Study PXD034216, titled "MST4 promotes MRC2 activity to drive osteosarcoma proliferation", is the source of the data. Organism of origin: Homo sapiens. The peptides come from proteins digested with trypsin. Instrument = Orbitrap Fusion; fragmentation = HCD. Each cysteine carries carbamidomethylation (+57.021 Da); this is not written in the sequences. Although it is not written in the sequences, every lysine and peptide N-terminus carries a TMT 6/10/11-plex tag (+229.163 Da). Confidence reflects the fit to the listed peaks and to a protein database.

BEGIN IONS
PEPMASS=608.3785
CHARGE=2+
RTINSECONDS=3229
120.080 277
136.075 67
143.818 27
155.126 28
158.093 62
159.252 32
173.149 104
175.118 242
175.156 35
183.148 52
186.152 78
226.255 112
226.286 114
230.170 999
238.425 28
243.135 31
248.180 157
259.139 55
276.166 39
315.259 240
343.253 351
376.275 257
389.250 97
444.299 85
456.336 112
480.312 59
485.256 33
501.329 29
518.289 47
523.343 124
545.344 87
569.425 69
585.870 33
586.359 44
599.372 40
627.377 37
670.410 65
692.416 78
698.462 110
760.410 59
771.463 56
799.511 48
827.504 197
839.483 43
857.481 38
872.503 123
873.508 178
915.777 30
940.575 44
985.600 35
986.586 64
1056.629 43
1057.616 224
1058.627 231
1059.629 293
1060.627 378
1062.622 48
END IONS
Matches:
1) LILEEITR	99%
Molecular formula: C52[13C]4H99N12[15N]O16; Error: -1.1 ppm; Bonds covered: 7 of 7; Source protein: Transcription initiation factor TFIID subunit 2 (TAF2, Q6P1X5); Residues: 828-835; Taxon: Homo sapiens; Neutral mass: 1214.742 Da; Residues whose order the peaks leave open: none
Peak labels:
175.118: y_1
276.166: y_2
389.250: y_3
518.289: y_4
760.410: y_6
873.508: y_7
343.253: b_1
456.336: b_2
569.425: b_3
698.462: b_4
827.504: b_5
940.575: b_6
158.093: y_1-NH3
259.139: y_2-NH3
315.259: a_1
799.511: a_5
599.372: p-H2O++
485.256: int(ILEE)
230.170: cleaved tag